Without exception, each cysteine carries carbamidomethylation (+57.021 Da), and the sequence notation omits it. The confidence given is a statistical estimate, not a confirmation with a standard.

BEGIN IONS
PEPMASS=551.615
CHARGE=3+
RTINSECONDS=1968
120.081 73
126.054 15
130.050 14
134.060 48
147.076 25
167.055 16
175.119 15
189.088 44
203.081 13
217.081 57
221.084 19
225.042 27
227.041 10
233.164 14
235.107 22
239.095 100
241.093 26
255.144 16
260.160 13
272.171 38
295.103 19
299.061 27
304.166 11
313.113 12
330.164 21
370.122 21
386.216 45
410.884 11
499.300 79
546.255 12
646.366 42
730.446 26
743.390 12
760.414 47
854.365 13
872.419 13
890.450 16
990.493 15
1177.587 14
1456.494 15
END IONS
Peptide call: SELFSVTENFLNPR (confidence 99%)
Formula: C74H113N19O24
Theoretical neutral mass: 1651.8206 Da
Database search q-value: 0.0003
Protein match: MATH domain-containing protein (At3g20370, A0A384KW99)
Protein positions: 227-240
Residues the ladder does not order: S1-E2, F4-V6, T7-E8
Peak assignments: y1 = 175.119 | y2 = 272.171 | y3 = 386.216 | y4 = 499.300 | y5 = 646.366 | y6 = 760.414 | y8 = 990.493 | b2 = 217.081 | b3 = 330.164 | y2-NH3 = 255.144 | y6-NH3 = 743.390 | y7-NH3 = 872.419 | b5-H2O = 546.255 | a2 = 189.088 | int. FS = 235.107 | F immonium = 120.081

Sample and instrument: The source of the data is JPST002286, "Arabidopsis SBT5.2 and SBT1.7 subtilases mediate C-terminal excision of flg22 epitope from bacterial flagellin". Apoplastic fluid or o-chlorophenol-extracted culture medium proteins (or gel pieces) reduced with TCEP, alkylated, Lys-C/trypsin digested, C18 desalted; flagellin digests extracted without trypsin. Nano-LC C18, Q Exactive DDA, HCD top10. Recorded for this sample: organism: Arabidopsis thaliana; strain: Columbia; material: native 2D gel piece of submerged culture medium; genotype: wild type; medium: B5 liquid medium with 1% sucrose; extract: in-gel Lys-C/trypsin digest. Proteins were proteolysed with trypsin. Note that the data were acquired on Q Exactive with HCD fragmentation.